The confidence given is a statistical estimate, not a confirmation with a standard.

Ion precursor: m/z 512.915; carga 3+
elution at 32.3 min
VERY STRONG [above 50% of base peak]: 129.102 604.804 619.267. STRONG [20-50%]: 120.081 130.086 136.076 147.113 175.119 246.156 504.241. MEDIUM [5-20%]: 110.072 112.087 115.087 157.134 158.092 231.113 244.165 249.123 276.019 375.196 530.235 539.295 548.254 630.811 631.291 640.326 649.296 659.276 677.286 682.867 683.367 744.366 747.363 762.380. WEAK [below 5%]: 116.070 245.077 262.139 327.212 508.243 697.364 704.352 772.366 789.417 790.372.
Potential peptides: {"EFDRELKDEEAR": "confident, 99%"}
PTMs: none
Monoisotopic mass: 1535.7216 Da
Intensity explained: 41%
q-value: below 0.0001
Observed mass: 1535.723 Da
Residues the ladder does not order: D3-E5
Ions assigned:
619.267 → y5+
246.156 → y2+
175.119 → y1+
504.241 → y4+
120.081 → immonium F
659.276 → b5-H2O+
530.235 → b4-H2O+
375.196 → y3+
112.087 → immonium R-NH3
649.296 → a5+
158.092 → y1-NH3+
249.123 → a2+
677.286 → b5+
747.363 → y6+
630.811 → y10++
762.380 → a6+
772.366 → b6-H2O+
508.243 → b8-H2O++
704.352 → y11++
790.372 → b6+

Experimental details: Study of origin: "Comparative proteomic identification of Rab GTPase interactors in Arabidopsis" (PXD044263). The sample was taken from Arabidopsis thaliana. Sample details: strain: Col-0; material: roots; treatment: naphthyl acetic acid; dose: 5 µM; time: 3 days after treatment (17 days growth); medium: 0.3x Murashige and Skoog, 1% sucrose, liquid; extract: anti-GFP co-immunoprecipitation of crosslinked microsomes. Cleavage enzyme: trypsin. The instrument in this experiment was Q Exactive.